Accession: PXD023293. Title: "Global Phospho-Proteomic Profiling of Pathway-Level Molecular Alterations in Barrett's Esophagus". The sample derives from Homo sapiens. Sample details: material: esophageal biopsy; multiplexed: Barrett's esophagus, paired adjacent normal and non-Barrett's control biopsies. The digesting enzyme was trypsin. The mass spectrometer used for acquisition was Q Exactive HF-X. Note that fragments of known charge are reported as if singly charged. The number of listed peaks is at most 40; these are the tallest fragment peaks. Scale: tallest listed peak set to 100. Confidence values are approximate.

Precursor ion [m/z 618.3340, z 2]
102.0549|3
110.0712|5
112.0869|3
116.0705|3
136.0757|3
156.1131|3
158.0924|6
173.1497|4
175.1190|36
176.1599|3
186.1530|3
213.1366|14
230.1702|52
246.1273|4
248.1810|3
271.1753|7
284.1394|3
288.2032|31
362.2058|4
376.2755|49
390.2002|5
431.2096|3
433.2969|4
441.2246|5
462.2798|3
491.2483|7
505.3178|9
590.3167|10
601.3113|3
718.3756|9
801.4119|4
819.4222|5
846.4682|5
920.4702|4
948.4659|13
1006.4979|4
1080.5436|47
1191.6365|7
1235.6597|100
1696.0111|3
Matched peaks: 102.0549: E immonium, 112.0869: R-NH3 immonium, 158.0924: y1-NH3+, 175.1190: y1+, 230.1702: cleaved tag, 271.1753: y2-NH3+, 288.2032: y2+, 362.2058: a1+, 390.2002: b1+, 491.2483: b2+, 590.3167: b3+, 718.3756: b4+, 801.4119: b5-H2O+, 819.4222: b5+, 846.4682: y7+, 920.4702: a6+, 948.4659: b6+, 1235.6597: parent+
First choice: (+229.16)-C(+57.02)TVQTEIR
Reliability: firm
Theoretical neutral mass: 1234.6543 Da
Bonds covered: 7 of 7
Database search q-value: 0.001
Residues whose order the peaks leave open: none